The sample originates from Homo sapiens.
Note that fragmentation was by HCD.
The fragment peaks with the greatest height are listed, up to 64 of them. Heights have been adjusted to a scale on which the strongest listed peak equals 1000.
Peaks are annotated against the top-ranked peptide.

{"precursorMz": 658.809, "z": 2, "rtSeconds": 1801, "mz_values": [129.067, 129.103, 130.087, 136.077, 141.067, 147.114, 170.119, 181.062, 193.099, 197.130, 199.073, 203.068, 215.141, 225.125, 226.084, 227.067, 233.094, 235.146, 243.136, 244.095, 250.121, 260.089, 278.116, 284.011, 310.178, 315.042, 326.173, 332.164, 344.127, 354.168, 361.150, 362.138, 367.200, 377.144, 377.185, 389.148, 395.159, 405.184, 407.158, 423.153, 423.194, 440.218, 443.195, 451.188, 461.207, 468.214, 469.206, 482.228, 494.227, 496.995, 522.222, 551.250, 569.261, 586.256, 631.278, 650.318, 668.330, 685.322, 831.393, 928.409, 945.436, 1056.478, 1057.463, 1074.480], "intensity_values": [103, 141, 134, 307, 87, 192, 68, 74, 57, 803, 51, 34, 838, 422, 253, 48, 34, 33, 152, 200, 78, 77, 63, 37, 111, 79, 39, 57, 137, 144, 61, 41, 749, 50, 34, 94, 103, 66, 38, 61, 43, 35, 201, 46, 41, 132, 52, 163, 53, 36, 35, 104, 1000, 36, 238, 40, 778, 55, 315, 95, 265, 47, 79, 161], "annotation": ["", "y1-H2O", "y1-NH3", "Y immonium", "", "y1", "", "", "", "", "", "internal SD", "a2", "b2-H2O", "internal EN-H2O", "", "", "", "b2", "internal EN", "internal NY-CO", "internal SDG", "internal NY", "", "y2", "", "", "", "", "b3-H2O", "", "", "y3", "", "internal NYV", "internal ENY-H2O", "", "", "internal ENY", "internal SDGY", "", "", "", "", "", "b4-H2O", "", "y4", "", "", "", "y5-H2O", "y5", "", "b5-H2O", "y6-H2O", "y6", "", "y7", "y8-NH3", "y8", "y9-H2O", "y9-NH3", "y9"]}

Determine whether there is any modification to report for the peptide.
The answer is no.

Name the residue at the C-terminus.
Lysine, K.

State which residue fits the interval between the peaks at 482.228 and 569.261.
The difference is 87.033, which corresponds to serine (S), residue mass 87.032.

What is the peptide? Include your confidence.
ELENYVSDGYK [0.99]

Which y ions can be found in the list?
y1, y2, y3, y4, y5, y6, y7, y8 and y9.

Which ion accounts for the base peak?
The ion at m/z 569.261 is y5, corresponding to the last 5 residues (SDGYK), charge 1+.

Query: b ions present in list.
b2.

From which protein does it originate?
BAR/IMD domain-containing adapter protein 2 (BAIAP2, Q9UQB8), residues 174 to 184.